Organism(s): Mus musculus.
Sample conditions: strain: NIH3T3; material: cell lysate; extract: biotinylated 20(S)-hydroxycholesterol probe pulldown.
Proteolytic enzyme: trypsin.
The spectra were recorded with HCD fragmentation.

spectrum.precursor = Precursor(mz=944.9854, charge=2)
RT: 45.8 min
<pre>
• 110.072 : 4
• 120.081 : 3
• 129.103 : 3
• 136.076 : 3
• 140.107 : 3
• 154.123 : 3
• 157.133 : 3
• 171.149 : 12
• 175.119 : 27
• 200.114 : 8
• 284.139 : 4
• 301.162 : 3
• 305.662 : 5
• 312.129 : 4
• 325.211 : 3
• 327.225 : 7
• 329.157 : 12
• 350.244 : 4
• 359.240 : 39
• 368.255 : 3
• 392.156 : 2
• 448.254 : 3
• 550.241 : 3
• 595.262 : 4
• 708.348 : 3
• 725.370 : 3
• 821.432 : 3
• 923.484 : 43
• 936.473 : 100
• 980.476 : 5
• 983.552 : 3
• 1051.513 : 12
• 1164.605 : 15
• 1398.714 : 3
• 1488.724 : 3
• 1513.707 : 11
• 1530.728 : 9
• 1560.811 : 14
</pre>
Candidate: [Carbamyl]-REPWLLASQYQDAIR
Certainty: 0.90
Modified residues: carbamylation on the N-terminus | Calculated monoisotopic mass: 1887.9591 Da | Precursor mass error: -1.5 ppm | Cleavages seen: 8 of 14 | Stretches of unproven order: P3-L5, S8-Q11, A13-I14
Peak labels:
y1+: 175.119
y3+: 359.240
y8+: 980.476
y9+: 1051.513
y10+: 1164.605
y13+: 1560.811
b1+: 200.114
b2+: 329.157
b5+: 725.370
b11++: 708.348
b12+: 1530.728
b2-NH3+: 312.129
b4-NH3+: 595.262
b6-NH3+: 821.432
b12-NH3+: 1513.707
a2+: 301.162
p-NH3++: 936.473
int. PW: 284.139
imm(Y): 136.076